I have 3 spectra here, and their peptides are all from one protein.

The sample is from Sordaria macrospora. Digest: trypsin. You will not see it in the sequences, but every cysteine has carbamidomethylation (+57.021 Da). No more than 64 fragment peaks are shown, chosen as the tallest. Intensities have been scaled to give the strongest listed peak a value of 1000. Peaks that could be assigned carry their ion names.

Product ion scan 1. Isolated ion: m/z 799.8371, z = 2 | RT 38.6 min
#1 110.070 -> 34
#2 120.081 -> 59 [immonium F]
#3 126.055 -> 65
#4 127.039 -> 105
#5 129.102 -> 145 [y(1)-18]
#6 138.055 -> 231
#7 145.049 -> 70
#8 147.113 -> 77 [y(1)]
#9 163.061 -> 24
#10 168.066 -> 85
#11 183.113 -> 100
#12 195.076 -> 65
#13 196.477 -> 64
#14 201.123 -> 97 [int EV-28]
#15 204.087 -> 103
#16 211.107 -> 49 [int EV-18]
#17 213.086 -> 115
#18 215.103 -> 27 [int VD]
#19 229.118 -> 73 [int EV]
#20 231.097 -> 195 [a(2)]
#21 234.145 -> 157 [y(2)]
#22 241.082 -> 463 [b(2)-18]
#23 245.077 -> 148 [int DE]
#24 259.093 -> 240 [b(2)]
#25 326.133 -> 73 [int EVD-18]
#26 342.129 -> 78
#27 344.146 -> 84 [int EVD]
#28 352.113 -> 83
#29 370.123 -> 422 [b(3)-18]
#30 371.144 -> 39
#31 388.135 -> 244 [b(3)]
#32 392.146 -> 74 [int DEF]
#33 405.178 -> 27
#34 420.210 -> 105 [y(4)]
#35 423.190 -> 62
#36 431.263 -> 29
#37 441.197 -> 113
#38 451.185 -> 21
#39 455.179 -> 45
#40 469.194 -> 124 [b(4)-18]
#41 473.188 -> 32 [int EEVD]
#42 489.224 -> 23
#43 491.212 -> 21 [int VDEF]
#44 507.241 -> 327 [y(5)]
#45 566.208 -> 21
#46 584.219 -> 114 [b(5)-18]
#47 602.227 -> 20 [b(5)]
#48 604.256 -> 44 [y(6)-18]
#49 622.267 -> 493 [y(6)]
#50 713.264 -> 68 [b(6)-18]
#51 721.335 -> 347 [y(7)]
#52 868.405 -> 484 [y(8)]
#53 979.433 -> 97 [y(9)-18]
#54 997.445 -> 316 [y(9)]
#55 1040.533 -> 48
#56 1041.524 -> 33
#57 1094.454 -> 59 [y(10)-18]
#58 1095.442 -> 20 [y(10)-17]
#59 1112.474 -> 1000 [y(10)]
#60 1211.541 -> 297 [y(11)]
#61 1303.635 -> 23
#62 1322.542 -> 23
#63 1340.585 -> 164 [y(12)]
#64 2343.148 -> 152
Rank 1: EEEVDEFVDSGESK (prob. 99%)

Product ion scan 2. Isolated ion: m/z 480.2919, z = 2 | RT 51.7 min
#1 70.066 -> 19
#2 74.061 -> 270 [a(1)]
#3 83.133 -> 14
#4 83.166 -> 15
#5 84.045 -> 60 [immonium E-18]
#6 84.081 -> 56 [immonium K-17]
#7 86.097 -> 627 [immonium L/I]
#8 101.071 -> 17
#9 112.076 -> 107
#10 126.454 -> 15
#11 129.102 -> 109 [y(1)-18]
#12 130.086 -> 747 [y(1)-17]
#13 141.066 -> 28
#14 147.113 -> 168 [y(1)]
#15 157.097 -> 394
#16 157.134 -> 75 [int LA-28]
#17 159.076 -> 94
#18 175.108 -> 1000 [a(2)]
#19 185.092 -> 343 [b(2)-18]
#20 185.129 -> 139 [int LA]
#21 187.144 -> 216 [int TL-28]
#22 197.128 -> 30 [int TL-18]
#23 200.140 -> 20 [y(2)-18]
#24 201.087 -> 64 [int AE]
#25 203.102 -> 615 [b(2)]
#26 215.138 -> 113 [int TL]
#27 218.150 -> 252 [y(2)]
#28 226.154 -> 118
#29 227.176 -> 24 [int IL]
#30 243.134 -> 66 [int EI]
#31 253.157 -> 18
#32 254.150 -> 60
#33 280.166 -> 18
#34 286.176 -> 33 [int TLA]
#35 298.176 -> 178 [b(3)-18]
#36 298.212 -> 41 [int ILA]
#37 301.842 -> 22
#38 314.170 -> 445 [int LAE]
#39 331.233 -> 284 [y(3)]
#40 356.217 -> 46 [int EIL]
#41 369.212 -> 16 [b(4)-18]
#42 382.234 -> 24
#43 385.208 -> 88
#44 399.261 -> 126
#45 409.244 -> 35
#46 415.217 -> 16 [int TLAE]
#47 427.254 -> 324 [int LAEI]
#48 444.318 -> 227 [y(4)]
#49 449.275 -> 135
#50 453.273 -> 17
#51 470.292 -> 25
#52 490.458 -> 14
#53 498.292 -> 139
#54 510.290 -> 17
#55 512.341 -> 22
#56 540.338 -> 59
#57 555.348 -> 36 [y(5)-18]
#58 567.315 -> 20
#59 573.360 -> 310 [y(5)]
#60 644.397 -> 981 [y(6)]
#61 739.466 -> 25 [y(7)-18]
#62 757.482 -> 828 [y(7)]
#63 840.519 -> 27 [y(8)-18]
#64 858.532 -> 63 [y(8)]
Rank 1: TTLAEILAK (prob. 99%)

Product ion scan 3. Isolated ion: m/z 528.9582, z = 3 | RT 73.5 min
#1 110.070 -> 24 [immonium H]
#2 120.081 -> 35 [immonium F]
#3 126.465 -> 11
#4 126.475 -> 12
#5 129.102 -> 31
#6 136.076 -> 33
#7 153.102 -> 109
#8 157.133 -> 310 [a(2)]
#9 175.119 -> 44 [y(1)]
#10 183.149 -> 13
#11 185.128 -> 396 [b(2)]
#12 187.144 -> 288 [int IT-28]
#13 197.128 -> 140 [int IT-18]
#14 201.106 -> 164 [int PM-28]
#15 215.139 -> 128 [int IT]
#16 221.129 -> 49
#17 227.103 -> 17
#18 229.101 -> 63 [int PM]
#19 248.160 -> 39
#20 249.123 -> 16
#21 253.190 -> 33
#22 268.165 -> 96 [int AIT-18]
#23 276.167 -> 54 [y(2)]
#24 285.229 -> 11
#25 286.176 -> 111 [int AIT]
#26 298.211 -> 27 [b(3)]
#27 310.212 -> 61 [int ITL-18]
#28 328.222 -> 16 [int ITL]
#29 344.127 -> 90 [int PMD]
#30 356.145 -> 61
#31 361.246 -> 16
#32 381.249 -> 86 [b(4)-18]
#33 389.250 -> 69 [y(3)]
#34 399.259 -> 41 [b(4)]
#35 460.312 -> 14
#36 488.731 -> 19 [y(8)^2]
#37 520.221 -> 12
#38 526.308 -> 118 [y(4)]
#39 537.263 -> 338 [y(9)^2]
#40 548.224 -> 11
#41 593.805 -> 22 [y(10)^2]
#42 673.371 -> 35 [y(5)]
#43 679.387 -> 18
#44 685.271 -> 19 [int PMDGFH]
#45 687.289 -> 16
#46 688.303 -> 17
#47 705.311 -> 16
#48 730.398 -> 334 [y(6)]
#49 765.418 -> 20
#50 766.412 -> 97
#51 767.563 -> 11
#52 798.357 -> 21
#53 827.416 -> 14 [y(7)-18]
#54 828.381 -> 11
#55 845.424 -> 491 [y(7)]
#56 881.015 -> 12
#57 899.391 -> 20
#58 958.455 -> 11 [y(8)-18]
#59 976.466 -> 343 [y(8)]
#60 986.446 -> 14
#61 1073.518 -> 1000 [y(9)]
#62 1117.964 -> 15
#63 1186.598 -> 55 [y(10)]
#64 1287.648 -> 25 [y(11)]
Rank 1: IAITLPMDGFHLTR (prob. 99%)
Further peaks fit a co-eluting peptide: TFTPEEISSMVLTK, 3+, precursor 528.27. Ions: y(2) 248.16, b(2) 249.12, y(3) 361.25, y(4) 460.31, b(6) 705.31, y(7) 765.42

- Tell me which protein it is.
  Phosphoribulokinase/uridine kinase domain-containing protein (SMACR_05577, A0A8S8ZCX4).

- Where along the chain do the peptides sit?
  TTLAEILAK (42-50), IAITLPMDGFHLTR (71-84), EEEVDEFVDSGESK (231-244).

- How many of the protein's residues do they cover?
  Covered residues: 37/250 (15%).